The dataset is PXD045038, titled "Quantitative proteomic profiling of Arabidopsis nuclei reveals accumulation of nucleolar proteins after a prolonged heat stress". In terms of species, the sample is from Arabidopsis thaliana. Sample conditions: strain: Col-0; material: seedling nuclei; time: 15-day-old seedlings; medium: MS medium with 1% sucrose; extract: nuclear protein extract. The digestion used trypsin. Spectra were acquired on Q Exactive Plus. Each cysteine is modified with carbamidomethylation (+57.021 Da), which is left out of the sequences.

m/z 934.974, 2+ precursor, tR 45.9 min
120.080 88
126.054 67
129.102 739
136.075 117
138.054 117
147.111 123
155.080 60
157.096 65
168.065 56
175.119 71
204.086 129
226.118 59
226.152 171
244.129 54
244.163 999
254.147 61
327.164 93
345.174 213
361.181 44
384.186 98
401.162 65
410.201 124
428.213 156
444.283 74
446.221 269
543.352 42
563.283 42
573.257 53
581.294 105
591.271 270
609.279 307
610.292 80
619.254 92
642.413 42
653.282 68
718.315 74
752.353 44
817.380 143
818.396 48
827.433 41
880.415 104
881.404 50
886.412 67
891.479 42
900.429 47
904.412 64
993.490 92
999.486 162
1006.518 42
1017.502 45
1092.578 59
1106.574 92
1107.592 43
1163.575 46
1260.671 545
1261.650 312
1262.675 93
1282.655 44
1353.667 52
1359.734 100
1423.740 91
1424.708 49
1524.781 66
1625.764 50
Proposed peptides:
* TDKTYPAGFMDVVSIPK - 99%
Modifications: none
Formula: C85H133N19O26S
Intensity explained: 61%
Bonds covered: 9 of 16
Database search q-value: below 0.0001
Observed mass: 1867.933 Da
Explained peaks: 147.111 (y1); 244.163 (y2); 444.283 (y4); 543.352 (y5); 642.413 (y6); 1092.578 (y10); 1260.671 (y12); 1423.740 (y13); 1524.781 (y14); 345.174 (b3); 446.221 (b4); 609.279 (b5); 1625.764 (b15); 129.102 (y1-H2O); 226.152 (y2-H2O); 327.164 (b3-H2O); 428.213 (b4-H2O); 591.271 (b5-H2O); 817.380 (b8-NH3); 226.118 (int PAG); 244.129 (int DK); 619.254 (int PAGFMD); 120.080 (imm F); 136.075 (imm Y)